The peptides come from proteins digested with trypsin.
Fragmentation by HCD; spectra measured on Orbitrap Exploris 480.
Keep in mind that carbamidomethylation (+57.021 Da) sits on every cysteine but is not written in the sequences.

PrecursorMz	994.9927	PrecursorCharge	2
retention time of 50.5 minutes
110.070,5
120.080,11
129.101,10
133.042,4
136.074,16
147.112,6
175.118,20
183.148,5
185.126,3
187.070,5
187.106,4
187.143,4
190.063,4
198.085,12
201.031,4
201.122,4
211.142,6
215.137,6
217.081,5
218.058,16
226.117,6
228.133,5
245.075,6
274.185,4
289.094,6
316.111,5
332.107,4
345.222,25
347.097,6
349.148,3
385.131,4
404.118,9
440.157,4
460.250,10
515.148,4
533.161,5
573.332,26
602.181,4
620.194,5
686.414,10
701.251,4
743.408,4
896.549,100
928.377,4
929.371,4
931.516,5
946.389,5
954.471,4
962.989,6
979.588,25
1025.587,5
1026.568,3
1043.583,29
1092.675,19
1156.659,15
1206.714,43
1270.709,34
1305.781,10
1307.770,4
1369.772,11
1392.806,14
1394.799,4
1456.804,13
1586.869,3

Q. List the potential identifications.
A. GCADESVNLM[Oxidation]PLILDAVR - 0.99

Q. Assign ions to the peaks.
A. imm. C(cam) 133.04 | y1 175.12 | int PL-CO 183.15 | int AD 187.07 | int SV 187.11 | a2 190.06 | int PL 211.14 | int ES 217.08 | b2 218.06 | int NL 228.13 | int DE 245.08 | y2 274.19 | b3 289.09 | int ADE 316.11 | int DES 332.11 | y3 345.22 | int CAD 347.10 | b4 404.12 | y4 460.25 | b5-H2O 515.15 | b5 533.16 | y5 573.33 | b6-H2O 602.18 | b6 620.19 | y6 686.41 | b7-H2O 701.25 | y8 896.55 | b9-H2O 928.38 | b9 946.39 | prec-CH4SO^2+ 962.99 | y9-CH4SO 979.59 | y9 1043.58 | y10-CH4SO 1092.68 | y10 1156.66 | y11-CH4SO 1206.71 | y11 1270.71 | y12-CH4SO 1305.78 | y12 1369.77 | y13-CH4SO 1392.81 | y13 1456.80

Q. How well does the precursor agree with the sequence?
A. The calculated m/z equals 994.9926; accordingly, the error equals +0.1 ppm.

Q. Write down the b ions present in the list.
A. b2, b3, b4, b5, b6 and b9.

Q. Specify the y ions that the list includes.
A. y1, y2, y3, y4, y5, y6, y8, y9, y10, y11, y12 and y13.